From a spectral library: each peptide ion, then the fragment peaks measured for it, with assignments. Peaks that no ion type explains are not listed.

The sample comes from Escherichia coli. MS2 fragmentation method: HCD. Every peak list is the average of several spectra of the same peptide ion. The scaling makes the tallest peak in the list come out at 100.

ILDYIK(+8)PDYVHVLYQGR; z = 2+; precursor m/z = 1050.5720
1346.685|69 y11
1134.606|30 y9
872.473|19 y7
711.346|15 int. PDYVHV
636.348|13 y5
612.276|17 int. PDYVH
505.266|15 b4
477.271|29 a4
342.202|100 b3
279.097|17 int. DY
251.102|22 int. DY-CO
227.175|30 b2
199.181|37 a2
175.119|18 y1
136.076|61 imm Y
110.072|48 imm H
101.071|14 imm Q
Estimated confidence: confident

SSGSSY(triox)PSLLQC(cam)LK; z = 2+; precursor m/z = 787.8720
1343.636|17 y11
1256.599|28 y10
1169.573|12 y9
958.540|100 y8
779.363|12 prec-NH3²⁺
778.882|16 prec-H2O²⁺
661.364|41 y5
548.287|22 y4
479.773|23 y8²⁺
443.140|15 int. GSSY(triox)
420.227|32 y3
214.083|14 b3-H2O
201.123|13 int. SL
157.060|15 b2-H2O
147.112|35 y1
136.076|45 imm Y
129.102|49 y1-H2O
101.071|16 imm Q
Estimated confidence: confident